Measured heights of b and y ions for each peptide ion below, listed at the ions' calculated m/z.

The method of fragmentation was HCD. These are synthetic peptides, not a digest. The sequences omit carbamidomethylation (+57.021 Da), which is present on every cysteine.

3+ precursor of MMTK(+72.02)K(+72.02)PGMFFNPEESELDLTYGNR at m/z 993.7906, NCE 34
175.119 694 y1
263.088 177 b2
289.162 72 y2
346.183 359 y3
459.725 138 b7++
509.247 459 y4
564.252 152 b4
610.294 592 y5
723.378 706 y6
761.855 176 y13++
764.368 317 b5
838.405 831 y7
918.442 205 b7
951.489 692 y8
1049.483 221 b8
1080.532 276 y9
1108.502 143 y19++
1167.564 959 y10
1296.607 624 y11
1522.702 999 y13
1636.745 115 y14

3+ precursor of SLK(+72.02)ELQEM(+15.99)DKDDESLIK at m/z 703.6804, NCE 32
147.113 151 y1
187.144 2 y3++
201.123 124 b2
260.197 64 y2
295.181 16 y5++
373.281 14 y3
401.239 90 b3
410.208 22 y7++
460.313 21 y4
474.256 18 y8++
530.282 42 b4
531.769 2 y9++
581.768 12 b9++
589.356 31 y5
605.287 10 y10++
643.366 15 b5
669.808 11 y11++
704.383 999 y6
733.838 19 y12++
790.380 104 y13++
819.409 27 y7
854.901 106 y14++
868.880 7 b14++
900.467 3 b7
947.504 24 y8
954.959 128 y15++
1011.501 3 y16++
1062.531 21 y9
1162.530 2 b9
1209.567 13 y10
1338.609 8 y11
1579.752 6 y13

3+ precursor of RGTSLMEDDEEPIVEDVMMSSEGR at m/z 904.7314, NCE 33
158.092 23 b3++
175.119 86 y1
181.095 11 y3++
232.140 148 y2
361.183 38 y3
388.192 12 b7++
402.210 30 b4
445.705 15 b8++
448.215 132 y4
503.219 22 b9++
515.294 121 b5
535.247 298 y5
567.740 54 b10++
632.262 59 b11++
646.334 181 b6
666.288 402 y6
680.788 136 b12++
725.339 56 y13++
737.330 44 b13++
775.377 175 b7
786.864 14 b14++
797.328 556 y7
890.404 158 b8
896.396 271 y8
1005.431 317 b9
1011.423 355 y9
1134.473 324 b10
1140.466 447 y10
1239.534 420 y11
1263.516 999 b11
1352.618 70 y12
1449.671 215 y13
1473.653 197 b13
1572.721 47 b14

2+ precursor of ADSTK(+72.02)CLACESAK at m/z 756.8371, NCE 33
147.113 999 y1
187.071 74 b2
218.150 113 y2
305.182 136 y3
594.255 897 y5
1366.561 146 b12

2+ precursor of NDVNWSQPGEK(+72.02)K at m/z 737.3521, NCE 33
147.113 113 y1
230.077 391 b2
329.146 303 b3
347.229 230 y2
443.188 74 b4
476.271 23 y3
533.293 54 y4
629.268 41 b5
630.346 999 y5
758.404 27 y6
845.436 258 y7
1145.559 187 y9
1244.627 24 y10

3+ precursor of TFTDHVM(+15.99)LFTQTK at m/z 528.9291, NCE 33
147.113 545 y1
248.160 825 y2
249.123 496 b2
350.171 40 b3
376.219 232 y3
477.267 779 y4
560.795 799 y9++
602.257 65 b5
618.308 204 y10++
624.335 463 y5
668.832 999 y11++
737.419 491 y6
742.366 332 y12++
848.361 73 b7
884.455 629 y7
961.445 132 b8
983.523 496 y8